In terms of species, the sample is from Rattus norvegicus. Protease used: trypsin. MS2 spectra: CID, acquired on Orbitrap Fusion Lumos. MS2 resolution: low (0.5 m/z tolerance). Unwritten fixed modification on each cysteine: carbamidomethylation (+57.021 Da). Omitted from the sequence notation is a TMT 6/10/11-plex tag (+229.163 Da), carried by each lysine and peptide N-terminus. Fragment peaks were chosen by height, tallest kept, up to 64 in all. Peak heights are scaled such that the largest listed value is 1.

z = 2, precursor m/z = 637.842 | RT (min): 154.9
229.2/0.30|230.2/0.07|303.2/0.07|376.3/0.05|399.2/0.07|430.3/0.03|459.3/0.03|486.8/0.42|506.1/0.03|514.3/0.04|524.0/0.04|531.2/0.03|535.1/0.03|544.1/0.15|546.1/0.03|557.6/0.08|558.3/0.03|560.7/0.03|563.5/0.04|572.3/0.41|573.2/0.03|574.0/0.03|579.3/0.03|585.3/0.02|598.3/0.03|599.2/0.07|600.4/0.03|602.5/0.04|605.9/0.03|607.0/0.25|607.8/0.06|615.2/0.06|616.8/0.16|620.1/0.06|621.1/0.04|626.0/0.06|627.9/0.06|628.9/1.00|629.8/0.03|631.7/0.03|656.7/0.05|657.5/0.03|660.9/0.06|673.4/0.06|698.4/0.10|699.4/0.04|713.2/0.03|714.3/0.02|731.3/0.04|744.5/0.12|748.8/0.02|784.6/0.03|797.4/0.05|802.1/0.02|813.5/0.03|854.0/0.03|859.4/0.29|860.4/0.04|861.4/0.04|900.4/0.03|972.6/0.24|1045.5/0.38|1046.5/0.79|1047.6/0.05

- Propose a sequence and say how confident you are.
  QSVEADINGL (99%)

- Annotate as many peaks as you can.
  303.2  y3
731.3  y7
673.4  b4
744.5  b5
859.4  b6
972.6  b7
399.2  y4-NH3
514.3  y5-NH3
585.3  y6-NH3
813.5  y8-NH3
628.9  parent-H2O 2+
860.4  b6 iso1

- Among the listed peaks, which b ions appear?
  b4, b5, b6 and b7.

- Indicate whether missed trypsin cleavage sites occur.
  Missed sites: 0.

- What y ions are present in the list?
  y3 and y7.

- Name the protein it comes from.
  Keratin, type I cytoskeletal 13 (Krt13, Q6IFV4), residues 194 to 203 (shared; other genes: 2).